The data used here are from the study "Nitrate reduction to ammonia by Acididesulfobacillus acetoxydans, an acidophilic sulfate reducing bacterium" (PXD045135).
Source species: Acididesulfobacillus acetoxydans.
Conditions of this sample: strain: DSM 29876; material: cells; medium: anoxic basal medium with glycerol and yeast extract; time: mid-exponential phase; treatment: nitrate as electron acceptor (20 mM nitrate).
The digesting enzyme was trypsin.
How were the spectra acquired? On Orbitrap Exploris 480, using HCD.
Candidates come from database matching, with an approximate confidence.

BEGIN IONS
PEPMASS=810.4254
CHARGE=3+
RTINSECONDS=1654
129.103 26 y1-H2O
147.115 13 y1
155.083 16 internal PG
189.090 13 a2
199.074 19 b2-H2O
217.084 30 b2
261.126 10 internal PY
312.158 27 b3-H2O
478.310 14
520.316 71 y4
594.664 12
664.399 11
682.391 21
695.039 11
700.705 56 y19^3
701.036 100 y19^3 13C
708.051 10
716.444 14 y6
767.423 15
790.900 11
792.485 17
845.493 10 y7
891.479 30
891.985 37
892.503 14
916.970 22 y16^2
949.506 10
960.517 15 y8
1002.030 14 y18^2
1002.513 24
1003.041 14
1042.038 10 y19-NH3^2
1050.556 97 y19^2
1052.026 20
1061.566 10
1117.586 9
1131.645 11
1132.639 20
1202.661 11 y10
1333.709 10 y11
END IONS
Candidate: DTLPGISQNAVMNKDEPVPYIK
Probability: 90%
Calculated monoisotopic mass: 2428.2308 Da; Precursor error: +9.7 ppm; Explained intensity: 64%; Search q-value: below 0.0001; Protein: CRISPR-associated protein, TM1812 family (DEACI_0123, A0A8S0VYA6); Position in protein: 260-281; Taxon: Acididesulfobacillus acetoxydans; Neutral mass: 2428.254 Da; Order taken from the database: D1-T2, G5-I6, S7-V11, N13-K14, P17-V18, P19-I21